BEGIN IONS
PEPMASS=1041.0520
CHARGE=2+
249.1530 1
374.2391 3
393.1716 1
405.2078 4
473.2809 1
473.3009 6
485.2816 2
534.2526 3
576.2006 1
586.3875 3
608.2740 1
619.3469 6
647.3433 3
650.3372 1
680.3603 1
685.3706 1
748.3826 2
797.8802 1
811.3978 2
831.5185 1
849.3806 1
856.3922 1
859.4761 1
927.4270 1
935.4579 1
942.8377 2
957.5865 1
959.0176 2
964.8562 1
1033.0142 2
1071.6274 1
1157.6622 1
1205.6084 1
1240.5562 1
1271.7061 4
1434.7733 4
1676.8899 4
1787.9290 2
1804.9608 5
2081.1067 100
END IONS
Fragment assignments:
* 374.2391 = y3
* 405.2078 = b3
* 473.3009 = y4
* 534.2526 = b4
* 586.3875 = y5
* 619.3469 = a5
* 647.3433 = b5
* 1157.6622 = y10
* 1271.7061 = y11
* 1434.7733 = y12
* 1676.8899 = y14
* 1787.9290 = y15-NH3
* 1804.9608 = y15
* 2081.1067 = precursor
Proposed sequence: YLQEIYNSNNQKIVNLK
Certainty: confident, 99%
Next best: none
Chemical formula: C93H149N25O29
Theoretical neutral mass: 2080.0953 Da
Precursor error: -2.8 ppm
Backbone bonds with an ion: 9 of 16
Taxon: Homo sapiens

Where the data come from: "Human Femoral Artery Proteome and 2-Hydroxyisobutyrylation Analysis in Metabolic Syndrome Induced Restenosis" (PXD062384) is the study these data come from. Species of origin: Homo sapiens. Protease: trypsin. Instrument of acquisition: timsTOF Pro. Fragments with a clear isotope pattern were recalculated as singly charged ions.